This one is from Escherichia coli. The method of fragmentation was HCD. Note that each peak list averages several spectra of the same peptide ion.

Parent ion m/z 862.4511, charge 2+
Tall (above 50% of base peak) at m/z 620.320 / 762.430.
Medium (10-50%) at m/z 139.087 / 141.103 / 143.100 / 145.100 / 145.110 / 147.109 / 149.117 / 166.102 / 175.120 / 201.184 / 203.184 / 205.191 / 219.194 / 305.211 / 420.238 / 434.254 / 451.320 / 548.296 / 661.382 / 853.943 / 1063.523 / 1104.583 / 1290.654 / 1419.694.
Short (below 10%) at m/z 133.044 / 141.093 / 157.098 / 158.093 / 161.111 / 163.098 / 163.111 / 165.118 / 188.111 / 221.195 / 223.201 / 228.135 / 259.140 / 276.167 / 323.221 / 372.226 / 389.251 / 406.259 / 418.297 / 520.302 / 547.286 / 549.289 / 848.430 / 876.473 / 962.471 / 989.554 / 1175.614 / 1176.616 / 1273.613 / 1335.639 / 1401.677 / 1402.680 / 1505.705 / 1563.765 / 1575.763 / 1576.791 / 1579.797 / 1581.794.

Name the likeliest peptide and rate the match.
[iTRAQ8plex]-ENITNLDAC[Carbamidomethyl]ITR (confidence 99%)

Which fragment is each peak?
175.120 y(1)+ +R, 276.167 y(2)+ +T, 389.251 y(3)+ +I, 549.289 y(4)+ +C[Carbamidomethyl], 620.320 y(5)+ +A, 848.430 y(7)+ +LD, 962.471 y(8)+ +N, 1063.523 y(9)+ +T, 1176.616 y(10)+ +I, 1290.654 y(11)+ +N, 434.254 b(1)+ +[iTRAQ8plex]-E, 548.296 b(2)+ +N, 661.382 b(3)+ +I, 762.430 b(4)+ +T, 876.473 b(5)+ +N, 989.554 b(6)+ +L, 1104.583 b(7)+ +D, 1175.614 b(8)+ +A, 1335.639 b(9)+ +C[Carbamidomethyl], 158.093 y(1)-NH3+, 259.140 y(2)-NH3+, 372.226 y(3)-NH3+, 1273.613 y(11)-NH3+, 406.259 a(1)+, 520.302 a(2)+, 853.943 parent-NH3++, 228.135 internal NI, 133.044 immonium C(cam), 305.211 cleaved tag

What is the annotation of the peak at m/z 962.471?
The peak at m/z 962.471 is the ion y(8)+, which here means the last 8 residues (NLDACITR), charge 1+.

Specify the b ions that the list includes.
b1, b2, b3, b4, b5, b6, b7, b8 and b9.

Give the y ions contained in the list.
y1, y2, y3, y4, y5, y7, y8, y9, y10 and y11.